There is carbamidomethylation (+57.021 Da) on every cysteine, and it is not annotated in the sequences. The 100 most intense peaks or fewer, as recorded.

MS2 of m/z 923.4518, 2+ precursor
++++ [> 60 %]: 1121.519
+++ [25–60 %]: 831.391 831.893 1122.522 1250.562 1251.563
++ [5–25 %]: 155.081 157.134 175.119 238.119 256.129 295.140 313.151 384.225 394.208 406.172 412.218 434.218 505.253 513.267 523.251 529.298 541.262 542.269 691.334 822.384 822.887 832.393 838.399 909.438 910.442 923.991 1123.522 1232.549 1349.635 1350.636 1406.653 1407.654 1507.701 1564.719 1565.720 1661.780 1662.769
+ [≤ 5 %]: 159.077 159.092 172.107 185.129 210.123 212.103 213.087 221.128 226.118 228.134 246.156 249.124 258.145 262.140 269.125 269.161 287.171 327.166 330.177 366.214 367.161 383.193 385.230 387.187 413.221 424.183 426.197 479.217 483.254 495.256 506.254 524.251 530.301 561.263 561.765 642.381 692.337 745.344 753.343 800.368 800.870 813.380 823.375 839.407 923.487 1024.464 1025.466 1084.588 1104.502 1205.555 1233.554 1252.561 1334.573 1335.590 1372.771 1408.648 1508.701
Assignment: ALPGTGVEPDAFWAGMAR (98%)
Modified residues: none; Calculated monoisotopic mass: 1844.8880 Da; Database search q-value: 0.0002; Source protein: Malate synthase G (glcB, Q5LPK9); Protein positions: 24-41; Precursor neutral mass: 1844.889 Da; Order not fixed by the main ion series: A1-L2, G15-M16
Labelled peaks: 155.081 = internal-PG; 157.134 = a2; 159.077 = internal-GT; 159.092 = Imm-W; 175.119 = y1; 185.129 = b2; 213.087 = internal-PD; 238.119 = internal-PGT-H2O; 246.156 = y2; 256.129 = internal-PGT; 258.145 = internal-TGV; 313.151 = internal-PGTG; 383.193 = internal-GVEP; 387.187 = internal-TGVE; 412.218 = internal-PGTGV; 413.221 = internal-PGTGV isotope; 434.218 = y4; 505.253 = y5; 506.254 = y5 isotope; 541.262 = internal-PGTGVE; 542.269 = internal-PGTGVE isotope; 561.263 = y10++; 561.765 = y10++ isotope; 691.334 = y6; 692.337 = y6 isotope; 745.344 = y14-H2O++; 822.384 = y16-H2O++; 822.887 = y16-H2O++ isotope; 831.391 = y16++; 831.893 = y16++ isotope; 832.393 = y16++ 2nd isotope; 838.399 = y7; 839.407 = y7 isotope; 909.438 = y8; 910.442 = y8 isotope; 1024.464 = y9; 1025.466 = y9 isotope; 1104.502 = y10-NH3; 1121.519 = y10; 1122.522 = y10 isotope; 1123.522 = y10 2nd isotope; 1232.549 = y11-H2O; 1233.554 = y11-H2O isotope; 1250.562 = y11; 1251.563 = y11 isotope; 1252.561 = y11 2nd isotope; 1349.635 = y12; 1350.636 = y12 isotope; 1406.653 = y13; 1407.654 = y13 isotope; 1408.648 = y13 2nd isotope; 1507.701 = y14; 1508.701 = y14 isotope; 1564.719 = y15; 1565.720 = y15 isotope; 1661.780 = y16; 1662.769 = y16 isotope

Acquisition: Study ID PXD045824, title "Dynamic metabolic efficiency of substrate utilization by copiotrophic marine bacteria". Organisms in this study: Alteromonas macleodii and Ruegeria pomeroyi DSS-3. Sample conditions: strain: DSS-3; material: cells; medium: acetate. The digestion used trypsin. The spectra were recorded on Orbitrap Fusion.